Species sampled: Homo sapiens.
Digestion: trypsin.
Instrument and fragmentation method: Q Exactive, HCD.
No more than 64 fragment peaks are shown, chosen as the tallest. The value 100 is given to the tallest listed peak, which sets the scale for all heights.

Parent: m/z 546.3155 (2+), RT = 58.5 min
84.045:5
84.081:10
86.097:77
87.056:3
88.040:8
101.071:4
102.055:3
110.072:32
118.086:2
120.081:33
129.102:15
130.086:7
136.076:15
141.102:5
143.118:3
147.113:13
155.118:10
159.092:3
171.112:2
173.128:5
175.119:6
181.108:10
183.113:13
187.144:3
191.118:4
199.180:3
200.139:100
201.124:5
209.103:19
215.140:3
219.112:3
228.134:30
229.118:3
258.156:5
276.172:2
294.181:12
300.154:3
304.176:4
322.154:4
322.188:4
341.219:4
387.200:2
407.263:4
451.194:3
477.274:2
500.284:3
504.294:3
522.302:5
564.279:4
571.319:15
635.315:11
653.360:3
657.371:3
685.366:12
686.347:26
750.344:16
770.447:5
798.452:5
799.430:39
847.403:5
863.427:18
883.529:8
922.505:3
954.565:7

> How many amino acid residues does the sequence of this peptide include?
9 residues in total.

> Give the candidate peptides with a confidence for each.
HALSLYLFK (confidence 0.99)

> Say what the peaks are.
m/z 147.113: y1
m/z 294.181: y2
m/z 407.263: y3
m/z 770.447: y6
m/z 883.529: y7
m/z 954.565: y8
m/z 209.103: b2
m/z 322.188: b3
m/z 522.302: b5
m/z 685.366: b6
m/z 798.452: b7
m/z 129.102: y1-H2O
m/z 130.086: y1-NH3
m/z 276.172: y2-H2O
m/z 304.176: b3-H2O
m/z 504.294: b5-H2O
m/z 181.108: a2
m/z 657.371: a6
m/z 477.274: internal LSLY
m/z 84.081: imm. K-NH3
m/z 86.097: imm. L/I
m/z 110.072: imm. H
m/z 120.081: imm. F
m/z 136.076: imm. Y

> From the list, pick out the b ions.
b2, b3, b5, b6 and b7.

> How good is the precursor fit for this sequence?
m/z (calc) = 546.3160; error = -1.0 ppm.

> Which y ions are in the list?
y1, y2, y3, y6, y7 and y8.

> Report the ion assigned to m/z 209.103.
m/z 209.103 is labelled b2, which refers to the first 2 residues (HA), charge 1+.